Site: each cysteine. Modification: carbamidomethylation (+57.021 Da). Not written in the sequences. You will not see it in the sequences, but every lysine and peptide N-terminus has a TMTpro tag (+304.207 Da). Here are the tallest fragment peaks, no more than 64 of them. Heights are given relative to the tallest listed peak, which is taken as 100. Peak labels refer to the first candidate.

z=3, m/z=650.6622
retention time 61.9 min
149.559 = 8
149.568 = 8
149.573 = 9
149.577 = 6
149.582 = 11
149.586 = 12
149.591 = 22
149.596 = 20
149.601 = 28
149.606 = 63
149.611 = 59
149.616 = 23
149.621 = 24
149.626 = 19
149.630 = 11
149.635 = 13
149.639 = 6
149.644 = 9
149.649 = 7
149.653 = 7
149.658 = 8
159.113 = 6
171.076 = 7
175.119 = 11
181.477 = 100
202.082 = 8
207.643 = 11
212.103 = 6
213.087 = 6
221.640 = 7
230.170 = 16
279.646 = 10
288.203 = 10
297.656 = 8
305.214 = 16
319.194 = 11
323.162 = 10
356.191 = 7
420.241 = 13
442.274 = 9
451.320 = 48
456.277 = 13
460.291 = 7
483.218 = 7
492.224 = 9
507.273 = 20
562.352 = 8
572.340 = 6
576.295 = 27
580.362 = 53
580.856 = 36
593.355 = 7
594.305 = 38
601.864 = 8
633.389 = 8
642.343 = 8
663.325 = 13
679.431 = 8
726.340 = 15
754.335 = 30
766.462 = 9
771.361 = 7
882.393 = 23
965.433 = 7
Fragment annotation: 451.320 (y1), 580.362 (y2), 679.431 (y3), 766.462 (y4), 420.241 (b1), 507.273 (b2), 594.305 (b3), 754.335 (b4), 882.393 (b5), 562.352 (y2-H2O), 576.295 (b3-H2O), 965.433 (b6-H2O), 726.340 (a4), 305.214 (tag ion)
Best match: DSSCQTSNSVEK [firm, 99%]
Modifications: only the fixed ones | Precursor mass error: -0.5 ppm | Backbone bonds with an ion: 9 of 11 | Protein match: Breast carcinoma-amplified sequence 1 homolog (Bcas1, Q80YN3) | Location: 511-522 | Measured neutral mass: 1948.965 Da | Order not fixed by the main ion series: T6-N8

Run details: Organisms in this study: Homo sapiens and Mus musculus. Conditions of this sample: run type: fraction series; material: hippocampus; tmt channels: wild type and Crbn knockout mice (4 each); fraction: 10. The protease here was trypsin. The instrument in this experiment was Orbitrap Eclipse; ions were fragmented by HCD.